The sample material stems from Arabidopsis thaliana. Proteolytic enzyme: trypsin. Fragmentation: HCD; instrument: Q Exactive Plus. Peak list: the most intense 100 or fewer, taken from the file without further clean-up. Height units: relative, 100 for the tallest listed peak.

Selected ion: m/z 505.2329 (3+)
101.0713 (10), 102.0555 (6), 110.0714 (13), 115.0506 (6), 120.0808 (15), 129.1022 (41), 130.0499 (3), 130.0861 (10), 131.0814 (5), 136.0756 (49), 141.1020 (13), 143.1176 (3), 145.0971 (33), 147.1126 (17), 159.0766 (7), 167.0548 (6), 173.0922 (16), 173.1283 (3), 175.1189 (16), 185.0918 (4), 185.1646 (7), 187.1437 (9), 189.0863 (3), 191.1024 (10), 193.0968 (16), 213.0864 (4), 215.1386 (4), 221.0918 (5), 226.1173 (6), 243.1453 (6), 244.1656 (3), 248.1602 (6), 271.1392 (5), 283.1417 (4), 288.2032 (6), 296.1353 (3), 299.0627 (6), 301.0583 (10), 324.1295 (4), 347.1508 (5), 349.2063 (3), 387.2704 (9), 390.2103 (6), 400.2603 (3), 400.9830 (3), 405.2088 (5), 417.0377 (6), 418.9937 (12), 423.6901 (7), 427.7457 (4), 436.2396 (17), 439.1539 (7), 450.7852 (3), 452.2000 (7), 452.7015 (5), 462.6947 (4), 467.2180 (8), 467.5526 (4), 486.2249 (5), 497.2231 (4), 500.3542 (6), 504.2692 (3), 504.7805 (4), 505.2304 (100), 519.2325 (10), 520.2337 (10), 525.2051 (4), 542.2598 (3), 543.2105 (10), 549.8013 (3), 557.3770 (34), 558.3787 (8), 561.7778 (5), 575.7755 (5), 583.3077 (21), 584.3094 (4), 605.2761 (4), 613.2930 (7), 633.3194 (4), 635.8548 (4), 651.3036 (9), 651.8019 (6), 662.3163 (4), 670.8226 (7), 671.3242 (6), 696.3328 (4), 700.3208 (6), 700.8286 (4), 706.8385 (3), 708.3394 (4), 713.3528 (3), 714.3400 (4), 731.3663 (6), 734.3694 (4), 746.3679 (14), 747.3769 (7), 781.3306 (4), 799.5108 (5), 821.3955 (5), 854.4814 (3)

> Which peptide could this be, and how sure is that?
[Acetyl]-SGHDSK[GG]YFSTTK
P(correct): 90%

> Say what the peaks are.
102.0555 a1
110.0714 H immonium
120.0808 F immonium
129.1022 y1-H2O
130.0499 b1
130.0861 y1-NH3
136.0756 Y immonium
147.1126 y1
159.0766 a2
248.1602 y2
296.1353 a3
324.1295 b3
349.2063 y3
436.2396 y4
439.1539 b4
583.3077 y5
584.3094 y5 M+1
746.3679 y6
747.3769 y6 M+1

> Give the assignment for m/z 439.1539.
The ion observed at m/z 439.1539 is b4. It represents the first 4 residues (SGHD), charge 1+.

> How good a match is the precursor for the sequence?
m/z calculated: 505.2354. Resulting error: -5.0 ppm.

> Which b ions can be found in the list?
b1, b3 and b4.